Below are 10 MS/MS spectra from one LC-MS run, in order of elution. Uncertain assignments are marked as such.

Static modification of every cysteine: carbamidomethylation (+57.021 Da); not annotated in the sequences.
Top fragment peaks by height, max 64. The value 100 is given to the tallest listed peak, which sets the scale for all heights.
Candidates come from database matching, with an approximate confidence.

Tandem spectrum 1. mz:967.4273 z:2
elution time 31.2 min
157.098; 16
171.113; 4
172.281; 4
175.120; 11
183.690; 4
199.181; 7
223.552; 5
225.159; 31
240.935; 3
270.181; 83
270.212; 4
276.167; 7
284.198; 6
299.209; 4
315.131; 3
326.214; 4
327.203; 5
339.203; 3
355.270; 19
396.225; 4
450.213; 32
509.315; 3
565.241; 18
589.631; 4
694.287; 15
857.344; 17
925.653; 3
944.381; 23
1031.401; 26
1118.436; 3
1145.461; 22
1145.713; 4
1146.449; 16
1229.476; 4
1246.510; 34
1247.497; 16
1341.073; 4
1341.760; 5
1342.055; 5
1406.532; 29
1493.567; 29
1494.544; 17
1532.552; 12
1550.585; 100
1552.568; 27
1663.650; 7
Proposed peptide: VGLIGSCTNSS[+27.9949]YEDM[+15.9949]TR [15%] or VGLIGSCTNS[+27.9949]SYEDM[+15.9949]TR [15%]
Annotation, assuming the first:
157.098; 16 <b2>
171.113; 4 <unassigned>
172.281; 4 <unassigned>
175.120; 11 <y1>
183.690; 4 <unassigned>
199.181; 7 <unassigned>
223.552; 5 <unassigned>
225.159; 31 <unassigned>
240.935; 3 <unassigned>
270.181; 83 <b3>
270.212; 4 <unassigned>
276.167; 7 <y2>
284.198; 6 <int(GLI)>
299.209; 4 <unassigned>
315.131; 3 <unassigned>
326.214; 4 <unassigned>
327.203; 5 <unassigned>
339.203; 3 <unassigned>
355.270; 19 <unassigned>
396.225; 4 <unassigned>
450.213; 32 <unassigned>
509.315; 3 <b6-H2O>
565.241; 18 <unassigned>
589.631; 4 <unassigned>
694.287; 15 <unassigned>
857.344; 17 <unassigned>
925.653; 3 <unassigned>
944.381; 23 <unassigned>
1031.401; 26 <unassigned>
1118.436; 3 <unassigned>
1145.461; 22 <unassigned>
1145.713; 4 <unassigned>
1146.449; 16 <y9>
1229.476; 4 <y10-H2O>
1246.510; 34 <unassigned>
1247.497; 16 <y10>
1341.073; 4 <unassigned>
1341.760; 5 <unassigned>
1342.055; 5 <unassigned>
1406.532; 29 <unassigned>
1493.567; 29 <unassigned>
1494.544; 17 <y12>
1532.552; 12 <unassigned>
1550.585; 100 <unassigned>
1552.568; 27 <unassigned>
1663.650; 7 <unassigned>

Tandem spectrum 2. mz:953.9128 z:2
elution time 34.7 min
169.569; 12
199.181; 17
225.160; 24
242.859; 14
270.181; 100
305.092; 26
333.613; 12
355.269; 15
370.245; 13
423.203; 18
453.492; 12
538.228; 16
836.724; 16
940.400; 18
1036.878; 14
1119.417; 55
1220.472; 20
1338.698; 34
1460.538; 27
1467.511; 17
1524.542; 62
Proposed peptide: VGLIGSCTN[+0.9840]SSYEDM[+15.9949]TR [70%]
Annotation:
169.569; 12 <unassigned>
199.181; 17 <unassigned>
225.160; 24 <unassigned>
242.859; 14 <unassigned>
270.181; 100 <b3>
305.092; 26 <int(GSC)>
333.613; 12 <unassigned>
355.269; 15 <unassigned>
370.245; 13 <unassigned>
423.203; 18 <y3>
453.492; 12 <unassigned>
538.228; 16 <y4>
836.724; 16 <unassigned>
940.400; 18 <y8-CH4SO>
1036.878; 14 <unassigned>
1119.417; 55 <y9>
1220.472; 20 <y10>
1338.698; 34 <unassigned>
1460.538; 27 <unassigned>
1467.511; 17 <y12>
1524.542; 62 <y13>

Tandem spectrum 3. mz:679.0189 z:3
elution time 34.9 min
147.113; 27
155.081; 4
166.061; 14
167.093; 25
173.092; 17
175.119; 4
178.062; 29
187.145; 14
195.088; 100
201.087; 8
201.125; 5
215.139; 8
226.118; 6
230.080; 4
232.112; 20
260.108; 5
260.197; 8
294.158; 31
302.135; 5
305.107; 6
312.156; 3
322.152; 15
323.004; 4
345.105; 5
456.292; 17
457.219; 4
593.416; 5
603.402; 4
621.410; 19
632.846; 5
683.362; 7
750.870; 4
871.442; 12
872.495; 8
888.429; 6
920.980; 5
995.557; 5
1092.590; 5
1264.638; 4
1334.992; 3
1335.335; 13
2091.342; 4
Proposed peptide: GHVFGEEQRPGTPLFTIK plus a sodium ion in place of a proton (+21.982 Da), site not determined [40%]
Annotation:
147.113; 27 <y1>
155.081; 4 <int(PG)>
166.061; 14 <unassigned>
167.093; 25 <a2>
173.092; 17 <unassigned>
175.119; 4 <unassigned>
178.062; 29 <unassigned>
187.145; 14 <int(TI-CO)>
195.088; 100 <b2>
201.087; 8 <unassigned>
201.125; 5 <unassigned>
215.139; 8 <int(TI)>
226.118; 6 <unassigned>
230.080; 4 <unassigned>
232.112; 20 <unassigned>
260.108; 5 <unassigned>
260.197; 8 <y2>
294.158; 31 <b3>
302.135; 5 <unassigned>
305.107; 6 <unassigned>
312.156; 3 <unassigned>
322.152; 15 <unassigned>
323.004; 4 <unassigned>
345.105; 5 <unassigned>
456.292; 17 <unassigned>
457.219; 4 <unassigned>
593.416; 5 <unassigned>
603.402; 4 <unassigned>
621.410; 19 <unassigned>
632.846; 5 <unassigned>
683.362; 7 <unassigned>
750.870; 4 <unassigned>
871.442; 12 <y15++>
872.495; 8 <unassigned>
888.429; 6 <b16++>
920.980; 5 <y16++>
995.557; 5 <unassigned>
1092.590; 5 <unassigned>
1264.638; 4 <unassigned>
1334.992; 3 <unassigned>
1335.335; 13 <unassigned>
2091.342; 4 <unassigned>

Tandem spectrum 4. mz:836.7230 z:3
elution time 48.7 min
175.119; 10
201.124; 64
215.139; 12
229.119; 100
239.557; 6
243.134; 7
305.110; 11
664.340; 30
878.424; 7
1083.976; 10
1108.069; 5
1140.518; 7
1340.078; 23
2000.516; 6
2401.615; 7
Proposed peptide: VEIEDTEEARAEQ[+0.9840]EVDNEVFR [70%] or VEIEDTEEARAEQEVDNEVFR via the M+1 peak [15%]
Protein match: Serine/threonine-protein kinase RIO1 (SMACR_04534, A0A8S8ZPC0)
Species: Sordaria macrospora
Annotation, assuming the first:
175.119; 10 <y1>
201.124; 64 <a2>
215.139; 12 <int(EI-CO)>
229.119; 100 <b2>
239.557; 6 <unassigned>
243.134; 7 <int(EI)>
305.110; 11 <unassigned>
664.340; 30 <y5>
878.424; 7 <unassigned>
1083.976; 10 <y18++>
1108.069; 5 <unassigned>
1140.518; 7 <y19++>
1340.078; 23 <unassigned>
2000.516; 6 <unassigned>
2401.615; 7 <unassigned>

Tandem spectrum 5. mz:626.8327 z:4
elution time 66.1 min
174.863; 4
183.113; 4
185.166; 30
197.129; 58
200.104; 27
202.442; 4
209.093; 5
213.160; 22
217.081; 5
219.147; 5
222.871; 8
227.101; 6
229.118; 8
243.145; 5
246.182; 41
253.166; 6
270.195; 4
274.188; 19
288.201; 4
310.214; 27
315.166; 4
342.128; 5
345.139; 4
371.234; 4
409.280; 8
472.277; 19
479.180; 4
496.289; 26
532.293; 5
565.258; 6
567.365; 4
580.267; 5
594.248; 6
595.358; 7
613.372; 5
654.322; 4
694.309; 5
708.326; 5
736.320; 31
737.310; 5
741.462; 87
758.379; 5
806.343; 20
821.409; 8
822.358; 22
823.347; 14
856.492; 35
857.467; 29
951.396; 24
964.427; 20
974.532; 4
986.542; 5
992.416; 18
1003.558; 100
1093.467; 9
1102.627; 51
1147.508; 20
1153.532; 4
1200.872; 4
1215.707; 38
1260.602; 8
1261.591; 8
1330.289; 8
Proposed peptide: AAGAESVQIDEPVLVFDLRPEVK with a sodium ion in place of a proton (+21.982 Da); the site is not settled [90%]
Protein match: 5-methyltetrahydropteroyltriglutamate--homocysteine S-methyltransferase (SMACR_05345, A0A8S8ZWH3)
Species: Sordaria macrospora
Annotation:
174.863; 4 <unassigned>
183.113; 4 <unassigned>
185.166; 30 <int(VL-CO)>
197.129; 58 <int(PV)>
200.104; 27 <b3>
202.442; 4 <unassigned>
209.093; 5 <int(EP-H2O)>
213.160; 22 <int(VL)>
217.081; 5 <unassigned>
219.147; 5 <unassigned>
222.871; 8 <unassigned>
227.101; 6 <int(EP)>
229.118; 8 <int(ID)>
243.145; 5 <unassigned>
246.182; 41 <y2>
253.166; 6 <unassigned>
270.195; 4 <unassigned>
274.188; 19 <unassigned>
288.201; 4 <unassigned>
310.214; 27 <int(PVL)>
315.166; 4 <int(SVQ)>
342.128; 5 <int(DEP)>
345.139; 4 <unassigned>
371.234; 4 <y6++>
409.280; 8 <int(PVLV)>
472.277; 19 <y4>
479.180; 4 <unassigned>
496.289; 26 <int(LRPE)>
532.293; 5 <unassigned>
565.258; 6 <unassigned>
567.365; 4 <unassigned>
580.267; 5 <unassigned>
594.248; 6 <unassigned>
595.358; 7 <unassigned>
613.372; 5 <unassigned>
654.322; 4 <unassigned>
694.309; 5 <unassigned>
708.326; 5 <a8>
736.320; 31 <b8>
737.310; 5 <unassigned>
741.462; 87 <y6>
758.379; 5 <unassigned>
806.343; 20 <unassigned>
821.409; 8 <unassigned>
822.358; 22 <unassigned>
823.347; 14 <unassigned>
856.492; 35 <y7>
857.467; 29 <unassigned>
951.396; 24 <unassigned>
964.427; 20 <b10>
974.532; 4 <unassigned>
986.542; 5 <y8-NH3>
992.416; 18 <unassigned>
1003.558; 100 <y8>
1093.467; 9 <b11>
1102.627; 51 <y9>
1147.508; 20 <unassigned>
1153.532; 4 <unassigned>
1200.872; 4 <unassigned>
1215.707; 38 <y10>
1260.602; 8 <unassigned>
1261.591; 8 <unassigned>
1330.289; 8 <unassigned>

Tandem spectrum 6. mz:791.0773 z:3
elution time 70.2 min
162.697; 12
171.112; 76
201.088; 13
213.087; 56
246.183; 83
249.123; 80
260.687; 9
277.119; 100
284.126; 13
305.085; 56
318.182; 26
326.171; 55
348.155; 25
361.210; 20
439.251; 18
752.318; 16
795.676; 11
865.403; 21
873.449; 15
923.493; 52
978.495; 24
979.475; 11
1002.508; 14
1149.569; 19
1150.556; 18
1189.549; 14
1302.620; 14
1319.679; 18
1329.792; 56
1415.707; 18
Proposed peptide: AVFEAPDILLLDEPTNHLDVK with a sodium ion in place of a proton (+21.982 Da) (unlocalised) [40%]
Annotation:
162.697; 12 <unassigned>
171.112; 76 <b2>
201.088; 13 <unassigned>
213.087; 56 <unassigned>
246.183; 83 <y2>
249.123; 80 <unassigned>
260.687; 9 <unassigned>
277.119; 100 <unassigned>
284.126; 13 <int(APD)>
305.085; 56 <unassigned>
318.182; 26 <b3>
326.171; 55 <int(PDI)>
348.155; 25 <unassigned>
361.210; 20 <y3>
439.251; 18 <int(PDIL)>
752.318; 16 <b7>
795.676; 11 <unassigned>
865.403; 21 <b8>
873.449; 15 <unassigned>
923.493; 52 <y8>
978.495; 24 <b9>
979.475; 11 <unassigned>
1002.508; 14 <unassigned>
1149.569; 19 <y10-H2O>
1150.556; 18 <y10-NH3>
1189.549; 14 <unassigned>
1302.620; 14 <unassigned>
1319.679; 18 <b12>
1329.792; 56 <unassigned>
1415.707; 18 <unassigned>

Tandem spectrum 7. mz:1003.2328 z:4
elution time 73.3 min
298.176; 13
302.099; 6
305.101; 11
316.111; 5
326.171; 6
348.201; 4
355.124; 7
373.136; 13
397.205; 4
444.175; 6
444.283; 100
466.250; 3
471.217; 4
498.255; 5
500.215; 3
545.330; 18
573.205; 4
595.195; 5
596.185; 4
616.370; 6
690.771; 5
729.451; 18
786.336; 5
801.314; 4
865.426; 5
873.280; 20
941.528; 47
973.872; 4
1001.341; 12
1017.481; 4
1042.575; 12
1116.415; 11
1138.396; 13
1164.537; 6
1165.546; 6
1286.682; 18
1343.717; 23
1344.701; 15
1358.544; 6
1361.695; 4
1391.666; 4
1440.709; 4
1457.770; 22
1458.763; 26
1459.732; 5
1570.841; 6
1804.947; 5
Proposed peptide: ADEGAEYDQHIEINLNELEPHINGPFTPDLATPISK, carrying a sodium ion in place of a proton (+21.982 Da) at an undetermined site [90%]
Protein match: Aconitate hydratase, mitochondrial (SMACR_03518, A0A8S9A201)
Species: Sordaria macrospora
Annotation:
298.176; 13 <int(PIS)>
302.099; 6 <int(DEG)>
305.101; 11 <unassigned>
316.111; 5 <b3>
326.171; 6 <int(PDL)>
348.201; 4 <int(PHI)>
355.124; 7 <b4-H2O>
373.136; 13 <b4>
397.205; 4 <int(PDLA)>
444.175; 6 <b5>
444.283; 100 <y4>
466.250; 3 <unassigned>
471.217; 4 <int(NLNE)>
498.255; 5 <int(PDLAT)>
500.215; 3 <unassigned>
545.330; 18 <y5>
573.205; 4 <unassigned>
595.195; 5 <b6>
596.185; 4 <unassigned>
616.370; 6 <y6>
690.771; 5 <b12++>
729.451; 18 <y7>
786.336; 5 <unassigned>
801.314; 4 <unassigned>
865.426; 5 <unassigned>
873.280; 20 <b8>
941.528; 47 <y9>
973.872; 4 <unassigned>
1001.341; 12 <b9>
1017.481; 4 <unassigned>
1042.575; 12 <y10>
1116.415; 11 <unassigned>
1138.396; 13 <b10>
1164.537; 6 <unassigned>
1165.546; 6 <unassigned>
1286.682; 18 <y12>
1343.717; 23 <y13>
1344.701; 15 <unassigned>
1358.544; 6 <unassigned>
1361.695; 4 <unassigned>
1391.666; 4 <unassigned>
1440.709; 4 <y14-NH3>
1457.770; 22 <y14>
1458.763; 26 <y14 13C>
1459.732; 5 <unassigned>
1570.841; 6 <y15>
1804.947; 5 <y17>

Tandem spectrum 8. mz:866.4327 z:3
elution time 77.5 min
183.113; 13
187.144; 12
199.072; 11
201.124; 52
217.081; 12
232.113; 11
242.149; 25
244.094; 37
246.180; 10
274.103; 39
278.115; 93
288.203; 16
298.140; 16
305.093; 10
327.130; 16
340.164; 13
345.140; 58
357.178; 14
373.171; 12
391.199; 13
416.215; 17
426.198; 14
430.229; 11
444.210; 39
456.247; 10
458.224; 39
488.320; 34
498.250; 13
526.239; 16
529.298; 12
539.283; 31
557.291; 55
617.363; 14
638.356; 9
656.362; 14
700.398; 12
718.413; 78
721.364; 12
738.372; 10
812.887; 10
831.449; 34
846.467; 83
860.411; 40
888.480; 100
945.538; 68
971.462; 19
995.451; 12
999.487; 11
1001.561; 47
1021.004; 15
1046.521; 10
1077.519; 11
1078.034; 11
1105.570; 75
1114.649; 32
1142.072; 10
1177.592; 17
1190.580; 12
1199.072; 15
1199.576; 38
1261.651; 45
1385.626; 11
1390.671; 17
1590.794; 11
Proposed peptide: VTDGALVVVDTVEGVCVQTETVLR + a calcium ion in place of two protons (+37.947 Da) (site open) [90%]
Protein match: Elongation factor 2 (SMACR_00852, A0A8S9A7J5)
Species: Sordaria macrospora
Annotation:
183.113; 13 <b2-H2O>
187.144; 12 <unassigned>
199.072; 11 <int(TD-H2O)>
201.124; 52 <b2>
217.081; 12 <int(TD)>
232.113; 11 <unassigned>
242.149; 25 <int(GAL)>
244.094; 37 <int(DGA)>
246.180; 10 <unassigned>
274.103; 39 <int(TDG)>
278.115; 93 <unassigned>
288.203; 16 <y2>
298.140; 16 <b3-H2O>
305.093; 10 <unassigned>
327.130; 16 <unassigned>
340.164; 13 <unassigned>
345.140; 58 <int(TDGA)>
357.178; 14 <int(DGAL)>
373.171; 12 <b4>
391.199; 13 <unassigned>
416.215; 17 <a5>
426.198; 14 <b5-H2O>
430.229; 11 <unassigned>
444.210; 39 <b5>
456.247; 10 <unassigned>
458.224; 39 <int(VQTE)>
488.320; 34 <y4>
498.250; 13 <unassigned>
526.239; 16 <unassigned>
529.298; 12 <a6>
539.283; 31 <b6-H2O>
557.291; 55 <b6>
617.363; 14 <y5>
638.356; 9 <b7-H2O>
656.362; 14 <b7>
700.398; 12 <y6-H2O>
718.413; 78 <y6>
721.364; 12 <unassigned>
738.372; 10 <unassigned>
812.887; 10 <unassigned>
831.449; 34 <unassigned>
846.467; 83 <y7>
860.411; 40 <unassigned>
888.480; 100 <unassigned>
945.538; 68 <y8>
971.462; 19 <y17++>
995.451; 12 <unassigned>
999.487; 11 <unassigned>
1001.561; 47 <unassigned>
1021.004; 15 <y18++>
1046.521; 10 <unassigned>
1077.519; 11 <unassigned>
1078.034; 11 <unassigned>
1105.570; 75 <y9>
1114.649; 32 <unassigned>
1142.072; 10 <unassigned>
1177.592; 17 <unassigned>
1190.580; 12 <y22-NH3++>
1199.072; 15 <y22++>
1199.576; 38 <y22++ 13C>
1261.651; 45 <y11>
1385.626; 11 <unassigned>
1390.671; 17 <unassigned>
1590.794; 11 <unassigned>

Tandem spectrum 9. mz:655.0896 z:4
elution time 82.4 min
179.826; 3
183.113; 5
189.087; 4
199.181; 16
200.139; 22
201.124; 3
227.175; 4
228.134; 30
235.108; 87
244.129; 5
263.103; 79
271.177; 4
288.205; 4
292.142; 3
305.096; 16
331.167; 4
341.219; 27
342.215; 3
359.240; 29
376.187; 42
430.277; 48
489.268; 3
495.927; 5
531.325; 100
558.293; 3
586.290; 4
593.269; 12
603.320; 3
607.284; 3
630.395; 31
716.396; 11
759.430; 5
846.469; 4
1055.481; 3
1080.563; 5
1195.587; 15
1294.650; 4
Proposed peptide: DFLINLIDSPGHVDFSSEVTAALR via the M+1 peak [99%]
Formula: C117H182N30O38
Calculated monoisotopic mass: 2615.3231 Da
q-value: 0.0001
Protein match: Elongation factor 2 (SMACR_00852, A0A8S9A7J5)
Species: Sordaria macrospora
Stretches of unproven order: D1-F2, I7-H12, F15-S16, L23-R24
Annotation:
179.826; 3 <unassigned>
183.113; 5 <int(VT-H2O)>
189.087; 4 <unassigned>
199.181; 16 <int(LI-CO)>
200.139; 22 <int(IN-CO)>
201.124; 3 <int(VT)>
227.175; 4 <int(LI)>
228.134; 30 <int(IN)>
235.108; 87 <a2>
244.129; 5 <int(TAA)>
263.103; 79 <b2>
271.177; 4 <y2-NH3>
288.205; 4 <y2>
292.142; 3 <int(PGH)>
305.096; 16 <unassigned>
331.167; 4 <unassigned>
341.219; 27 <int(LIN)>
342.215; 3 <y3-NH3>
359.240; 29 <y3>
376.187; 42 <b3>
430.277; 48 <y4>
489.268; 3 <b4>
495.927; 5 <unassigned>
531.325; 100 <y5>
558.293; 3 <unassigned>
586.290; 4 <b5-NH3>
593.269; 12 <unassigned>
603.320; 3 <b5>
607.284; 3 <unassigned>
630.395; 31 <y6>
716.396; 11 <b6>
759.430; 5 <y7>
846.469; 4 <y8>
1055.481; 3 <unassigned>
1080.563; 5 <y10>
1195.587; 15 <y11>
1294.650; 4 <y12>

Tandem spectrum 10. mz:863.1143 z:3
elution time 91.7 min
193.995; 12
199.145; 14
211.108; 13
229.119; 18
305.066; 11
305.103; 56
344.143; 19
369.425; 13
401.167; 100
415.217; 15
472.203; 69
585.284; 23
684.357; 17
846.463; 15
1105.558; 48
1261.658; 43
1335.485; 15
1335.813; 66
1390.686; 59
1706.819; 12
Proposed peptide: [+27.9949]-VTDGALVVVDTVEGVCVQTETVLR [40%]
Annotation:
193.995; 12 <unassigned>
199.145; 14 <int(VV)>
211.108; 13 <b2-H2O>
229.119; 18 <b2>
305.066; 11 <unassigned>
305.103; 56 <unassigned>
344.143; 19 <b3>
369.425; 13 <unassigned>
401.167; 100 <b4>
415.217; 15 <y7-NH3++>
472.203; 69 <b5>
585.284; 23 <b6>
684.357; 17 <b7>
846.463; 15 <y7>
1105.558; 48 <y9>
1261.658; 43 <y11>
1335.485; 15 <unassigned>
1335.813; 66 <unassigned>
1390.686; 59 <y12>
1706.819; 12 <unassigned>

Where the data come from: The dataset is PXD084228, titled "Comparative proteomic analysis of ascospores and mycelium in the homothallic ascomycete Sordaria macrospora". The sample was taken from Sordaria macrospora. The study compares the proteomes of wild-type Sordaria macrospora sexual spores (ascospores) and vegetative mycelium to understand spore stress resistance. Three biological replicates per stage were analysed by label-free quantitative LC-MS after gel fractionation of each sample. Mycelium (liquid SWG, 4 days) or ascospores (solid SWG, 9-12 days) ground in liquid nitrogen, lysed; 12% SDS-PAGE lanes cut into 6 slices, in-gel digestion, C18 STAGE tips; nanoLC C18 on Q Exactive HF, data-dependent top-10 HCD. The sample: genotype: wild type; medium: SWG medium. Digestion was done with trypsin. Instrument: Q Exactive HF, HCD.